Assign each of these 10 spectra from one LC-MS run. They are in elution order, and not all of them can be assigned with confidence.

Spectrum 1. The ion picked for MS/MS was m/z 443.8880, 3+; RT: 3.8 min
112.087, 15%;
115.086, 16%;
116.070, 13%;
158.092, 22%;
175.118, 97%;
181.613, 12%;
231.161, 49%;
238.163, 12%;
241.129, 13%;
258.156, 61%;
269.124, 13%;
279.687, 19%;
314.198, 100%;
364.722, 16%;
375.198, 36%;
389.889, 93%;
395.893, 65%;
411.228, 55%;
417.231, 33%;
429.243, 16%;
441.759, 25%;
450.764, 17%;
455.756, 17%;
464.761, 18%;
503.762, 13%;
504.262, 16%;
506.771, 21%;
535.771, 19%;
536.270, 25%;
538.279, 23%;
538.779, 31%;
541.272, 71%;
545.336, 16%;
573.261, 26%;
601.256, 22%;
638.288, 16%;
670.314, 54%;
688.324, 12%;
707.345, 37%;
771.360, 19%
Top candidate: [TMTpro]-RTPS[Phospho]EAER - probable, 90%; else [TMTpro]-RT[Phospho]PSEAER - outside chance, 5%
These differ only in where the modification sits.
Fragment ions for the leading candidate: imm R-17 at 112.087 | y1-17 at 158.092 | y1 at 175.118 | b1^2+ at 231.161 | b4-98^2+ at 364.722 | y3 at 375.198 | p-98^3+ at 411.228 | b5-98^2+ at 429.243 | b6-98^2+ at 464.761 | b2-17 at 545.336 | y5-98 at 573.261 | y6-98 at 670.314 | y7-98 at 771.360

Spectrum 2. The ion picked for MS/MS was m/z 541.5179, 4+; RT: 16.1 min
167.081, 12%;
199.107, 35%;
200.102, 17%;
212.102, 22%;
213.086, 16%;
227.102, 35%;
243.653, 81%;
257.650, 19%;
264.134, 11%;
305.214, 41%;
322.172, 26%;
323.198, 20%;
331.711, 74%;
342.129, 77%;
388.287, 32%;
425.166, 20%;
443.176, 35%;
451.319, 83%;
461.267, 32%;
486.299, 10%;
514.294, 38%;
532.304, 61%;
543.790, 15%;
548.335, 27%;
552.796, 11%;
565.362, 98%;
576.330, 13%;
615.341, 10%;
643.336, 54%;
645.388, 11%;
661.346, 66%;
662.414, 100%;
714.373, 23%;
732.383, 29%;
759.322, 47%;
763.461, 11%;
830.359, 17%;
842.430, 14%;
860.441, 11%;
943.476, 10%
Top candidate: [TMTpro]-SS[Phospho]AEAQTPEDTPNK[TMTpro] - favoured, 65%; else [TMTpro]-S[Phospho]SAEAQTPEDTPNK[TMTpro] - outside chance, 30%
These differ only in where the modification sits.
Fragment ions for the leading candidate: int(TP) at 199.107 | int(AQ) at 200.102 | int(PN) at 212.102 | int(PE) at 227.102 | tag ion at 305.214 | y3-17^2+ at 323.198 | y3^2+ at 331.711 | int(PED) at 342.129 | int(TPED) at 443.176 | y1 at 451.319 | b2-98 at 461.267 | b3-98 at 532.304 | y7-18^2+ at 543.790 | y2-17 at 548.335 | y7^2+ at 552.796 | y2 at 565.362 | y3-17 at 645.388 | b4-98 at 661.346 | y3 at 662.414 | b5-98 at 732.383 | b4 at 759.322 | y4 at 763.461 | b5 at 830.359 | b6-98 at 860.441

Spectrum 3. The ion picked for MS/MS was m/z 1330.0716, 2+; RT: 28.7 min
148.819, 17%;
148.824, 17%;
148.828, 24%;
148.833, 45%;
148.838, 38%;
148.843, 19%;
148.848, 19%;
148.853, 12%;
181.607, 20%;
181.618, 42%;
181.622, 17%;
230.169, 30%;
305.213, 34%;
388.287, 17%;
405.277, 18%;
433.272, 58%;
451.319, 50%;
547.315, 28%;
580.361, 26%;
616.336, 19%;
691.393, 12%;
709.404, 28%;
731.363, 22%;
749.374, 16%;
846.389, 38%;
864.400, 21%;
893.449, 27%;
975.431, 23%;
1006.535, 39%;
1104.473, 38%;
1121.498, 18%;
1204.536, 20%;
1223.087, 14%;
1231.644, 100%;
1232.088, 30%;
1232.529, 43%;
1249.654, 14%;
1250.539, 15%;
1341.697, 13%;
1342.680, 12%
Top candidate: [TMTpro]-QNS[Phospho]DDEEQPQLS[Phospho]DEEK[TMTpro] - secure, 99%
Fragment ions: tag ion at 305.213 | a1 at 405.277 | b1 at 433.272 | y1 at 451.319 | b2 at 547.315 | y2 at 580.361 | b3-98 at 616.336 | y3-18 at 691.393 | y3 at 709.404 | b4-98 at 731.363 | b5-98 at 846.389 | y5-98 at 893.449 | b6-98 at 975.431 | y6-98 at 1006.535 | b7-98 at 1104.473 | y8-98 at 1231.644 | b8-98 at 1232.529

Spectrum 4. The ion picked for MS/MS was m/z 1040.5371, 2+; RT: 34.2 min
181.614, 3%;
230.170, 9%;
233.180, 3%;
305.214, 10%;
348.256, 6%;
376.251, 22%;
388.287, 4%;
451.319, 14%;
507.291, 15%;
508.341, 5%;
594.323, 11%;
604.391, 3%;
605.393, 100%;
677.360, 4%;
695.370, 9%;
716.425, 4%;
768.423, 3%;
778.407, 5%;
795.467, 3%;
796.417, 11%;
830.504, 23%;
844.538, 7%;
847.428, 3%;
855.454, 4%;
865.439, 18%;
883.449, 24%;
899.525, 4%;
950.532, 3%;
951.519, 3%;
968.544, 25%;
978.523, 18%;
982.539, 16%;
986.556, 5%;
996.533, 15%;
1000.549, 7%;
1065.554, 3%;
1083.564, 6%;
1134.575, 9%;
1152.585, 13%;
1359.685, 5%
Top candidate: [TMTpro]-AMSTTSISS[Phospho]PQPGK[TMTpro] - secure, 99%
Fragment ions: tag ion at 305.214 | a1 at 348.256 | b1 at 376.251 | y1 at 451.319 | b2 at 507.291 | y2 at 508.341 | b3 at 594.323 | y3 at 605.393 | b4-18 at 677.360 | b4 at 695.370 | y4-17 at 716.425 | a5 at 768.423 | b5-18 at 778.407 | b5 at 796.417 | y5 at 830.504 | a6 at 855.454 | b6-18 at 865.439 | b6 at 883.449 | y6-98 at 899.525 | a7 at 968.544 | b7-18 at 978.523 | y7-98 at 986.556 | b7 at 996.533 | b8-18 at 1065.554 | b8 at 1083.564 | b9-98 at 1152.585

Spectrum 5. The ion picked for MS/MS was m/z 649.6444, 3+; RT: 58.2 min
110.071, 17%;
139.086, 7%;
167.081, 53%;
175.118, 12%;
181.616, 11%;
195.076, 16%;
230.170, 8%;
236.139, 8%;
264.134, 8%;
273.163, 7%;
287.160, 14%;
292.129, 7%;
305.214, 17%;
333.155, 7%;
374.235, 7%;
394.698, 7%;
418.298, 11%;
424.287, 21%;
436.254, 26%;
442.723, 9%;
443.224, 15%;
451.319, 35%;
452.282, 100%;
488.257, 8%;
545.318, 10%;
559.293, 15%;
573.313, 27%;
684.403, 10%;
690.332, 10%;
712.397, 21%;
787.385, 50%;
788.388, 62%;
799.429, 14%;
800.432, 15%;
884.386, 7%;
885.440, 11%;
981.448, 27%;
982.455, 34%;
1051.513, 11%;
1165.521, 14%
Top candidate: [TMTpro]-FPYSPS[Phospho]PPMANGAAR - secure, 98%
Fragment ions: y1 at 175.118 | tag ion at 305.214 | a1 at 424.287 | y9^2+ at 442.723 | b1 at 452.282 | y5 at 488.257 | y6 at 559.293 | a3 at 684.403 | y7 at 690.332 | b3 at 712.397 | y8 at 787.385 | b4 at 799.429 | b4 13C at 800.432

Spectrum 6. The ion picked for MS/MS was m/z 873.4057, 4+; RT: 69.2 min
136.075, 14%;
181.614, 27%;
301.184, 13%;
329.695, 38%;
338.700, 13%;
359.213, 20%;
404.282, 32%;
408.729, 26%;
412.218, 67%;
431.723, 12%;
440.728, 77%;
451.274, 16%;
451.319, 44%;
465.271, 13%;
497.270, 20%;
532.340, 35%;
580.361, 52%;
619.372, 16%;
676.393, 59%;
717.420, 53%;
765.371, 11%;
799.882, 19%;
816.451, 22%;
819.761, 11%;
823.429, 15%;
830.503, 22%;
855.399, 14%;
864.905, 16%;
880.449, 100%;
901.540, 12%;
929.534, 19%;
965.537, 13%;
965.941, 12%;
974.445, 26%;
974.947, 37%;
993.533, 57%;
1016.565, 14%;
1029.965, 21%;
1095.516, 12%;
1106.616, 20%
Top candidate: [TMTpro]-VQSGM[Oxidation]GLILQGYES[Phospho]GS[Phospho]EEEGEIHEK[TMTpro] - favoured, 70%; else [TMTpro]-VQSGM[Oxidation]GLILQGY[Phospho]ESGS[Phospho]EEEGEIHEK[TMTpro] - outside chance, 25%
These differ only in where the modification sits.
Fragment ions for the leading candidate: imm Y at 136.075 | y3^2+ at 359.213 | b1 at 404.282 | y1 at 451.319 | b2 at 532.340 | y2 at 580.361 | b3 at 619.372 | b4 at 676.393 | y3 at 717.420 | y11-98^2+ at 765.371 | b6-64 at 816.451 | b5 at 823.429 | y4 at 830.503 | b6 at 880.449 | b7-64 at 929.534 | a7 at 965.537 | b7 at 993.533 | y6 at 1016.565 | b8 at 1106.616

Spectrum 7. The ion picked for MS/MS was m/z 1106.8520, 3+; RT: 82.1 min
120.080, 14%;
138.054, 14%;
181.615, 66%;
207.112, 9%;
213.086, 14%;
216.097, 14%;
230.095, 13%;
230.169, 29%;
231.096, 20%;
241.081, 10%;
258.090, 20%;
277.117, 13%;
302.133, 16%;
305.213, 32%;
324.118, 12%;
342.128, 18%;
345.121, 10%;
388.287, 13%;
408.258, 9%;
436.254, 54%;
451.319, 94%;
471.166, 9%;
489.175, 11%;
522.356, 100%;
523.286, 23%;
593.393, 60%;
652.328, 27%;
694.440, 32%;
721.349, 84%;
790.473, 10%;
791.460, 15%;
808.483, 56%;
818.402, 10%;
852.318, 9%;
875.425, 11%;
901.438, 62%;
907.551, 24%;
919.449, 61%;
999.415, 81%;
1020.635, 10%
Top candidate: [TMTpro]-MSES[Phospho]PTPC[Carbamidomethyl]SGSSFEETEALVNTAAK[TMTpro] - secure, 98%
Fragment ions: imm F at 120.080 | int(ET-18) at 213.086 | int(NT) at 216.097 | int(PC[Carbamidomethyl]-28) at 230.095 | int(ET) at 231.096 | int(PC[Carbamidomethyl]) at 258.090 | int(FE) at 277.117 | int(TEA) at 302.133 | tag ion at 305.213 | int(PC[Carbamidomethyl]S) at 345.121 | a1 at 408.258 | b1 at 436.254 | y1 at 451.319 | int(PC[Carbamidomethyl]SGS) at 489.175 | y2 at 522.356 | b2 at 523.286 | y3 at 593.393 | b3 at 652.328 | y4 at 694.440 | b4-98 at 721.349 | y5-18 at 790.473 | y5-17 at 791.460 | y5 at 808.483 | b5-98 at 818.402 | y6 at 907.551 | b6-98 at 919.449 | b6-18 at 999.415 | y7 at 1020.635

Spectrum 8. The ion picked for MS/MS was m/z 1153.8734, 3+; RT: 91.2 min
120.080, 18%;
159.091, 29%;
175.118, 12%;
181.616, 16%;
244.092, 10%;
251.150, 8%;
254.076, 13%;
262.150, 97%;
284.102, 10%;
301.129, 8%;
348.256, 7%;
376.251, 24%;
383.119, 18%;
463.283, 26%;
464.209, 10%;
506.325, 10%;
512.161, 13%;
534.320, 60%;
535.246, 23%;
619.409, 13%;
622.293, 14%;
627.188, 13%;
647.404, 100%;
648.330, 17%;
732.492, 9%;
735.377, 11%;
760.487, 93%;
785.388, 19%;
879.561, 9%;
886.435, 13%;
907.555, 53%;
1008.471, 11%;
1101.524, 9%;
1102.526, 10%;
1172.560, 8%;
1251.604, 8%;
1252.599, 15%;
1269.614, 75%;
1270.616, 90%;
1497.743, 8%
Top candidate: [TMTpro]-ASALLFSS[Phospho]DEEDQWNIPASQTHLASDSR - favoured, 65%; else [TMTpro]-ASALLFS[Phospho]SDEEDQWNIPASQTHLASDSR - outside chance, 35%
These differ only in where the modification sits.
Fragment ions for the leading candidate: imm F at 120.080 | imm W at 159.091 | y1 at 175.118 | int(DQ) at 244.092 | int(HL) at 251.150 | y2 at 262.150 | int(WN) at 301.129 | a1 at 348.256 | b1 at 376.251 | b2 at 463.283 | y4 at 464.209 | a3 at 506.325 | b3 at 534.320 | y5 at 535.246 | a4 at 619.409 | int(PASQTH) at 622.293 | b4 at 647.404 | y6 at 648.330 | a5 at 732.492 | b5 at 760.487 | y7 at 785.388 | a6 at 879.561 | y8 at 886.435 | b6 at 907.555 | y10 at 1101.524 | y10 13C at 1102.526 | y11 at 1172.560 | y12-18 at 1251.604 | y12-17 at 1252.599 | y12 at 1269.614 | y12 13C at 1270.616

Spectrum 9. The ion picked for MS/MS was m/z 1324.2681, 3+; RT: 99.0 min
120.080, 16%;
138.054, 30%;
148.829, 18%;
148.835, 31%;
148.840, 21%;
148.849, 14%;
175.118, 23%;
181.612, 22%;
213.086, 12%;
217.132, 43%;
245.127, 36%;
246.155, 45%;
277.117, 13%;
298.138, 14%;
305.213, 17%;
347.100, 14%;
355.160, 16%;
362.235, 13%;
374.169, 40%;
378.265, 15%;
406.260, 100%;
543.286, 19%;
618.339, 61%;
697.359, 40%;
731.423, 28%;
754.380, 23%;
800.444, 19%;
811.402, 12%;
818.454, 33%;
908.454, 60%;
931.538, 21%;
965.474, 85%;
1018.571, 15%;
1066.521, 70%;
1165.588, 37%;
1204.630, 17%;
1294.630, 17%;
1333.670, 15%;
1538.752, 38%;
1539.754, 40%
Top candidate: [TMTpro]-TPDLSLSADEAGLS[Phospho]DTEC[Carbamidomethyl]ADPFEVTGPGGPGPAEAR - favoured, 65%; else [TMTpro]-TPDLSLSADEAGLSDT[Phospho]EC[Carbamidomethyl]ADPFEVTGPGGPGPAEAR - outside chance, 35%
These differ only in where the modification sits.
Fragment ions for the leading candidate: imm F at 120.080 | y1 at 175.118 | int(PD) at 213.086 | int(PF-28) at 217.132 | int(PF) at 245.127 | y2 at 246.155 | int(FE) at 277.117 | int(PAE) at 298.138 | tag ion at 305.213 | int(C[Carbamidomethyl]AD) at 347.100 | int(GPAE) at 355.160 | int(PFE) at 374.169 | a1 at 378.265 | b1 at 406.260 | y5 at 543.286 | b3 at 618.339 | y7 at 697.359 | b4 at 731.423 | y8 at 754.380 | b5-18 at 800.444 | y9 at 811.402 | b5 at 818.454 | y10 at 908.454 | b6 at 931.538 | y11 at 965.474 | b7 at 1018.571 | y12 at 1066.521 | y13 at 1165.588 | b9 at 1204.630 | y14 at 1294.630 | b10 at 1333.670 | y16 at 1538.752 | y16 13C at 1539.754

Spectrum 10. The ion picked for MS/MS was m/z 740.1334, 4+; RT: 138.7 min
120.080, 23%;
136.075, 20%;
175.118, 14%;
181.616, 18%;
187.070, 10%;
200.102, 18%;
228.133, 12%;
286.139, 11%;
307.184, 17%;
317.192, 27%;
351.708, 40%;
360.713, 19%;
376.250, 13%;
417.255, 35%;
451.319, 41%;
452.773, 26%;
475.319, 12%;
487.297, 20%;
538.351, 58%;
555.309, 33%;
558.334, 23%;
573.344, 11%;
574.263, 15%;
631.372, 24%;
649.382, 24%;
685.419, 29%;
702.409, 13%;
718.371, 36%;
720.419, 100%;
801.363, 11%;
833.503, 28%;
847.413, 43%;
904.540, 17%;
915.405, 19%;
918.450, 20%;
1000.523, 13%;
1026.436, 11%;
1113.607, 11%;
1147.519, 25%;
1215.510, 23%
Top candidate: [TMTpro]-AVSSAIAQLLGEVAQGNENY[Phospho]AGIAAR - secure, 99%
Fragment ions: imm Y at 136.075 | y1 at 175.118 | int(GE) at 187.070 | int(AQ) at 200.102 | int(GEV) at 286.139 | y3 at 317.192 | b1 at 376.250 | b2 at 475.319 | y5 at 487.297 | y6 at 558.334 | b4-18 at 631.372 | b4 at 649.382 | b5-18 at 702.409 | b5 at 720.419 | y7 at 801.363 | b6 at 833.503 | b7 at 904.540 | y8 at 915.405 | y9-18 at 1026.436 | y11 at 1215.510
Likely interfering peptide: [TMTpro]-SYYEANDVTSAINIIDEAFSK[TMTpro] [z=4] - y1 at 451.319 | y2 at 538.351 | b2 at 555.309 | y3 at 685.419 | b3 at 718.371 | b4 at 847.413 | b5 at 918.450 | y6 at 1000.523 | y7 at 1113.607 | b7 at 1147.519

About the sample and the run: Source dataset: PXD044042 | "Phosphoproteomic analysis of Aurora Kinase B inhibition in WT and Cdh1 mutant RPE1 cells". The sample was taken from Homo sapiens. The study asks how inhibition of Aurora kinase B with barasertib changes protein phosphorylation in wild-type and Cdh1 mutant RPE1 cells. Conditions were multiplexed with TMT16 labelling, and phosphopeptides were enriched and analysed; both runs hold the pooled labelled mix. Conditions of this sample: strain: RPE1; material: cells; tmt mix: wild type and Cdh1 mutant, barasertib and untreated. Proteins were cut into peptides with trypsin. Which instrument and fragmentation? Orbitrap Eclipse and HCD.